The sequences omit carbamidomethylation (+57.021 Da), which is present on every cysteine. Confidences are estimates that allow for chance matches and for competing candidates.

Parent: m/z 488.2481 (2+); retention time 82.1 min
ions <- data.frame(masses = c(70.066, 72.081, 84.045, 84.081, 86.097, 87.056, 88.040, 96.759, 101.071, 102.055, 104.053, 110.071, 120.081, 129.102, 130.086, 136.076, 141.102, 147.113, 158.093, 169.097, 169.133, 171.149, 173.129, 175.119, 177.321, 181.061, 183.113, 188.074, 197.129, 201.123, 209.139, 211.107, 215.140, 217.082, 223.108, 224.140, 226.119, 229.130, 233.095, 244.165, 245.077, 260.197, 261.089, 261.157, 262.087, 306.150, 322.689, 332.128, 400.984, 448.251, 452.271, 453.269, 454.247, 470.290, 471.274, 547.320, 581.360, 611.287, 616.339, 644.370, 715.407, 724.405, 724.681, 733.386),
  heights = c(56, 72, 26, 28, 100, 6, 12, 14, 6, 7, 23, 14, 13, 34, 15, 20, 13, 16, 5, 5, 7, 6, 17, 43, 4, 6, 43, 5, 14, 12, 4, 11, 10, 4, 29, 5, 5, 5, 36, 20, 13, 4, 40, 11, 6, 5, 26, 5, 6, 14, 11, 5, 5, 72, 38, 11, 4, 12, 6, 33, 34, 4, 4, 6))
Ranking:
1) MEAPVVSSR (prob. 95%)
Mods: none
Elemental formula: C40H70N12O14S
Explained intensity: 38%
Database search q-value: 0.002
From protein: MAM domain-containing protein (TRIADDRAFT_64188, B3S5U0)
Precursor neutral mass: 974.482 Da
Residues the ladder does not order: M1-E2, V6-S8
Fragment assignments:
y1	175.119
y4	448.251
y5	547.320
y6	644.370
y6 2+	322.689
y7	715.407
b2	261.089
b3	332.128
y1-NH3	158.093
a2	233.095
immonium P	70.066
immonium V	72.081
immonium E-H2O	84.045
immonium E	102.055
immonium M	104.053

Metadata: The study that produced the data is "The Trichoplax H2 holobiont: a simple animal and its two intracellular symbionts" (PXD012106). organism=Trichoplax sp. H2. Sample conditions: material: whole animals. Protease: trypsin. Instrument: Q Exactive, HCD.